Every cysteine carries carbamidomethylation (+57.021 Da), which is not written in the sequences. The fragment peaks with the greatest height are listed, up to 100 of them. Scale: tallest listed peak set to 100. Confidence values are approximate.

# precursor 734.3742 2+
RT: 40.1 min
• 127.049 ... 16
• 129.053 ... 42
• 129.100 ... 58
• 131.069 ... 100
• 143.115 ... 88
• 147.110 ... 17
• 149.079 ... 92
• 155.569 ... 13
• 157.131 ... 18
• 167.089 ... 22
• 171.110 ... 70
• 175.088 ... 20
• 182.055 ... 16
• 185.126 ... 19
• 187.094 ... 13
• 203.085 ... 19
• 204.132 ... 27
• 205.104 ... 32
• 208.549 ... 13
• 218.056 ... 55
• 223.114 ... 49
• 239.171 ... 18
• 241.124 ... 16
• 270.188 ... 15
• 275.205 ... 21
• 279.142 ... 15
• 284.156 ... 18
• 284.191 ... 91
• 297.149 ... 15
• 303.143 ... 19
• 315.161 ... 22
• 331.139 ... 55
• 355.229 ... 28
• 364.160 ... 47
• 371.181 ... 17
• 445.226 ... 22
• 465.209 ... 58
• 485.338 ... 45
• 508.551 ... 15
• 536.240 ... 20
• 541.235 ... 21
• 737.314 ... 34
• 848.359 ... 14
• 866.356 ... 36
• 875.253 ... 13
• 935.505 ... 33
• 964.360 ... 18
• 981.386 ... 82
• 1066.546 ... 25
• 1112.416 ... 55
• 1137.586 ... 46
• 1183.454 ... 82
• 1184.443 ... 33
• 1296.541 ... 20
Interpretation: CGIAMEASYPIKK
Assignment confidence: 99%
Mods: only the fixed ones
Error: +5.2 ppm
Backbone bonds with an ion: 7 of 12
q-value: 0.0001
Fragment matches:
* 129.100 = y1-H2O
* 218.056 = b2
* 331.139 = b3
* 1137.586 = y10
* 485.338 = y4
* 935.505 = y8
* 1066.546 = y9
* 275.205 = y2
* 303.143 = a3
* 147.110 = y1
Looks chimeric with: GILAMDESNATCGK (2+), giving b2 171.110, y2 204.132, b3 284.191, b4 355.229, y3 364.160, y4 465.209, y5 536.240, y7 737.314, y8 866.356, y9 981.386, y10 1112.416, y11 1183.454, y12 1296.541

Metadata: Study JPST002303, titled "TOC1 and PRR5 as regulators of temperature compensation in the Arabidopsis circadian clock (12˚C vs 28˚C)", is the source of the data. Species: Arabidopsis thaliana. Proteins were cut into peptides with trypsin. Fragmentation: HCD; instrument: Orbitrap Exploris 480.